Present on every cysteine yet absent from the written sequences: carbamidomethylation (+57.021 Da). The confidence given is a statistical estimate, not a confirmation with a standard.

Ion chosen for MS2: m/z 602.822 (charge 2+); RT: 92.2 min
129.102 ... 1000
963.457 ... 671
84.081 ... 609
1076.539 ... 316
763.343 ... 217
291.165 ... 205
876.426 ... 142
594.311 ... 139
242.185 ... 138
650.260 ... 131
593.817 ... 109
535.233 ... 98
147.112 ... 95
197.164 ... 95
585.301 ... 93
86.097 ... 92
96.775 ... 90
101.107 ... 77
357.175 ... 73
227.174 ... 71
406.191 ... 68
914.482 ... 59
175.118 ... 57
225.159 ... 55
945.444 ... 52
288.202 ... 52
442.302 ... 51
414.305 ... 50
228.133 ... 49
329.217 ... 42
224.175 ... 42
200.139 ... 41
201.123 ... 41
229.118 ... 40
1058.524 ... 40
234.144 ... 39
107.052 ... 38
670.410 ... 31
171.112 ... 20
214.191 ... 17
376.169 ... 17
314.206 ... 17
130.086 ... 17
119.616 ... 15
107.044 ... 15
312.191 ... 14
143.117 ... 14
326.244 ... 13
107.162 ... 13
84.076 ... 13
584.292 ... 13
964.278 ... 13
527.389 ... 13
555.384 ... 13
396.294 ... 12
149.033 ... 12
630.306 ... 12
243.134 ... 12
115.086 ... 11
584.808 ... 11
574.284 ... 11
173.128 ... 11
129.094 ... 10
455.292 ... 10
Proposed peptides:
1. KLSIIDEDGSK: 0.99
Elemental formula: C51H89N13O20
Calculated monoisotopic mass: 1203.6347 Da
Share of listed intensity explained: 85%
Observed mass: 1203.629 Da
Explained peaks:
129.102 ... 1000 "y1-18"
963.457 ... 671 "y9"
84.081 ... 609 "imm. K-17"
1076.539 ... 316 "y10"
763.343 ... 217 "y7"
291.165 ... 205 "y3"
876.426 ... 142 "y8"
594.311 ... 139 "prec-17^2+"
242.185 ... 138 "b2"
650.260 ... 131 "y6"
593.817 ... 109 "prec-18^2+"
535.233 ... 98 "y5"
147.112 ... 95 "y1"
197.164 ... 95 "?"
585.301 ... 93 "?"
86.097 ... 92 "imm. L/I"
96.775 ... 90 "?"
101.107 ... 77 "a1"
357.175 ... 73 "?"
227.174 ... 71 "internal-II"
406.191 ... 68 "y4"
914.482 ... 59 "b8"
175.118 ... 57 "?"
225.159 ... 55 "b2-17"
945.444 ... 52 "y9-18"
288.202 ... 52 "?"
442.302 ... 51 "b4"
414.305 ... 50 "a4"
228.133 ... 49 "?"
329.217 ... 42 "b3"
224.175 ... 42 "b2-18"
200.139 ... 41 "?"
201.123 ... 41 "internal-LS"
229.118 ... 40 "internal-ID"
1058.524 ... 40 "b10"
234.144 ... 39 "y2"
107.052 ... 38 "?"
670.410 ... 31 "b6"
171.112 ... 20 "?"
214.191 ... 17 "a2"
376.169 ... 17 "?"
314.206 ... 17 "internal-LSI"
130.086 ... 17 "y1-17"
119.616 ... 15 "?"
107.044 ... 15 "?"
312.191 ... 14 "b3-17"
143.117 ... 14 "?"
326.244 ... 13 "?"
107.162 ... 13 "?"
84.076 ... 13 "?"
584.292 ... 13 "?"
964.278 ... 13 "?"
527.389 ... 13 "a5"
555.384 ... 13 "b5"
396.294 ... 12 "?"
149.033 ... 12 "?"
630.306 ... 12 "?"
243.134 ... 12 "?"
115.086 ... 11 "?"
584.808 ... 11 "?"
574.284 ... 11 "?"
173.128 ... 11 "internal-LS-28"
129.094 ... 10 "?"
455.292 ... 10 "?"

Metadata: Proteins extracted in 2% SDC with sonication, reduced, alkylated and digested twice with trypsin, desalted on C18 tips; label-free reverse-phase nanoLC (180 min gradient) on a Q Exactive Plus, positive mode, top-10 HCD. Conditions of this sample: organism: Synechococcus; treatment: cyanophage infection. Enzyme used for proteolysis: trypsin. Tandem mass spectra were obtained by HCD.